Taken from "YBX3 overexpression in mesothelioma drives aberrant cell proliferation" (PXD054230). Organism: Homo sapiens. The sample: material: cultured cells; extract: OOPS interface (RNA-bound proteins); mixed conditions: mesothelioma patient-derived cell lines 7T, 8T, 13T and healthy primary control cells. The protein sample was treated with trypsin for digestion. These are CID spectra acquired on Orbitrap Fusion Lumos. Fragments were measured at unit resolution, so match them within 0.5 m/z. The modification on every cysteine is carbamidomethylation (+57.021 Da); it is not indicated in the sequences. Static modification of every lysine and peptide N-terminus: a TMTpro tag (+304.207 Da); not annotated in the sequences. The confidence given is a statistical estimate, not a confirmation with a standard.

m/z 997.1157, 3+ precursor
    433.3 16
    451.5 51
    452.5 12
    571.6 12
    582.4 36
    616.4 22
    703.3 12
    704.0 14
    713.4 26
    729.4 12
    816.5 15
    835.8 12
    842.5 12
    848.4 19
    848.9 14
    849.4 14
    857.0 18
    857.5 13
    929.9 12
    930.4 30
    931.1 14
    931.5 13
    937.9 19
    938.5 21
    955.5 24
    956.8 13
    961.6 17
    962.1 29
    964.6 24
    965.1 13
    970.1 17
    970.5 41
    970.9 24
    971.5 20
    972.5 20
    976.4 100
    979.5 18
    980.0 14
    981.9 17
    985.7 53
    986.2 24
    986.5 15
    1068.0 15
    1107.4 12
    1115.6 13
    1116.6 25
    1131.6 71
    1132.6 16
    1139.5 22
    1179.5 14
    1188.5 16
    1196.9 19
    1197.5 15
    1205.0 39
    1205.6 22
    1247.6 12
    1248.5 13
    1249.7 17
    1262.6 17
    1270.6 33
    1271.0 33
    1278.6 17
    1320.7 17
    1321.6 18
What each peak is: 451.5 -> y1+, 582.4 -> y2+, 729.4 -> y3+, 857.5 -> y4+, 1131.6 -> y6+, 835.8 -> y11++, 433.3 -> b1+, 816.5 -> b4+, 1249.7 -> b9+, 1320.7 -> b10+, 848.4 -> b14++, 929.9 -> b15++, 452.5 -> y1+ isotope, 1132.6 -> y6+ isotope
Candidate: QHMDSSTSAASSSNYCNQM[Oxidation]MK, probability 80% or QHMDSSTSAASSSNYCNQMM[Oxidation]K, probability 10% or QHM[Oxidation]DSSTSAASSSNYCNQMMK, probability 10%
Too few site-determining ions to place the modification firmly.
Source protein: Ribonuclease pancreatic (RNASE1, P61823)
Protein's organism: Bos taurus
Observed mass: 2988.325 Da